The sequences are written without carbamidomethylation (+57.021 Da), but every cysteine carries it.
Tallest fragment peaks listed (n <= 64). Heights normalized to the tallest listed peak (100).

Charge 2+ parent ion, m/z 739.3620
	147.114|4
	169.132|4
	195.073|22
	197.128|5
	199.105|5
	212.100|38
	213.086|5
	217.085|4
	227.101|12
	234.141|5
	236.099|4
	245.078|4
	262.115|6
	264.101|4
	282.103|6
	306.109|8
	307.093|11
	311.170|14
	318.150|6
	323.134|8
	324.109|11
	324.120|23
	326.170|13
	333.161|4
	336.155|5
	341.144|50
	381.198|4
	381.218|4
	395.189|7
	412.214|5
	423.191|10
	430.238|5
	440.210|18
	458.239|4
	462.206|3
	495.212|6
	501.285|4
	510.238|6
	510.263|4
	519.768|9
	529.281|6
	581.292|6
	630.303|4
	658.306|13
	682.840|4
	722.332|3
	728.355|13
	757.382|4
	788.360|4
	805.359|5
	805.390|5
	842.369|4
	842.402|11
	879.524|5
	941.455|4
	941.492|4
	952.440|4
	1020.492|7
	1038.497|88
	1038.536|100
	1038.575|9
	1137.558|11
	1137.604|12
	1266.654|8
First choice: NPEVPVNFAEFSK 0.99
Calculated mass: 1476.7249 Da; Matched intensity: 57%; Protein: High mobility group protein B3 (HMGB3, O15347); Location: 31-43; Organism: Homo sapiens; Stretches of unproven order: N1-P2
Fragment annotation:
* 147.11 = y1
* 169.13 = int(VP-CO)
* 195.07 = b2-NH3
* 197.13 = int(VP)
* 212.10 = b2
* 227.10 = int(PE)
* 234.14 = y2
* 311.17 = int(PVN)
* 323.13 = b3-H2O
* 324.12 = b3-NH3
* 326.17 = int(PEV)
* 341.14 = b3
* 381.22 = y3
* 423.19 = b4-NH3
* 440.21 = b4
* 458.24 = int(PVNF)
* 510.26 = y4
* 519.77 = y9²⁺
* 581.29 = y5
* 728.36 = y6
* 842.40 = y7
* 941.46 = y8
* 1038.54 = y9
* 1137.60 = y10
* 1266.65 = y11

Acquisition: The sample material stems from Homo sapiens. One-shot shotgun proteome profiling of a human induced pluripotent stem cell line without prefractionation, using a long monolithic silica C18 capillary column and a long gradient. Measurements were made in triplicate to build a customised protein database. The sample: strain: 201B7 induced pluripotent stem cell line (passage 32); material: cell lysate tryptic digest. Proteins were digested with trypsin. The experiment used TripleTOF 5600 as its mass spectrometer.